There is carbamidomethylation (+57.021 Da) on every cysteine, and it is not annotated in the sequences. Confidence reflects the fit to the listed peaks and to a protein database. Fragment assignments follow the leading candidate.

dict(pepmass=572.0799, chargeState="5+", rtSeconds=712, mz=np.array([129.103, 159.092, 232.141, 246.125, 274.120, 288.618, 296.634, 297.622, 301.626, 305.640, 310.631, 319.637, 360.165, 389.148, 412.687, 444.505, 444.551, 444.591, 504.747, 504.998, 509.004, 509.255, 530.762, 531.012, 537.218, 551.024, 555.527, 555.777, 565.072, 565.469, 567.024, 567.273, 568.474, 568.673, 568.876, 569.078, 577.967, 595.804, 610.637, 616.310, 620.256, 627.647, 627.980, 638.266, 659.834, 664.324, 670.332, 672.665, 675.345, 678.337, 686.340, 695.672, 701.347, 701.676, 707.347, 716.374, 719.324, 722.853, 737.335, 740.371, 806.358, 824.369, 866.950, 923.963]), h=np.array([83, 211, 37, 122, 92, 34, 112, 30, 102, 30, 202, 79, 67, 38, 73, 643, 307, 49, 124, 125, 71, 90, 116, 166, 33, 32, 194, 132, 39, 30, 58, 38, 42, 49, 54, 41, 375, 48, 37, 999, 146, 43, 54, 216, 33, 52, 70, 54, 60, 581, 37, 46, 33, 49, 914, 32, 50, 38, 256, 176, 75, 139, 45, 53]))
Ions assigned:
232.141	y2
675.345	y6
595.804	y10^2+
659.834	y11^2+
716.374	y12^2+
577.967	y15^3+
923.963	y16^2+
616.310	y16^3+
678.337	y17^3+
707.347	y18^3+
740.371	y19^3+
537.218	b4
638.266	b5
319.637	b5^2+
737.335	b6
824.369	b7
412.687	b7^2+
620.256	b5-H2O
310.631	b5-H2O^2+
719.324	b6-H2O
360.165	b6-H2O^2+
806.358	b7-H2O
568.474	parent-H2O^5+
568.673	parent-NH3^5+
246.125	int. SW-CO
274.120	int. SW
389.148	int. SWD
159.092	imm W
568.876	parent-NH3^5+ 13C
569.078	parent-NH3^5+ 13C2
Rank 1: KCM[+15.9949]TTVSWDGDKLQCVQKGEKEGR, fairly high
PTMs: oxidation on M3 | Monoisotopic mass: 2855.3364 Da | Bond coverage: 11 of 23 | From protein: Retinol-binding protein 1 (RBP1, P09455) | Neutral mass: 2855.363 Da

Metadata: Taxon: Homo sapiens. Conditions of this sample: clinical group: histologically normal; time: fetal; material: ovary; extract: basic reversed-phase peptide fractionation; method: basic reversed-phase fractionation, LTQ Orbitrap Velos; fraction: 06. For digestion, trypsin was used. Fragment ions were generated by HCD.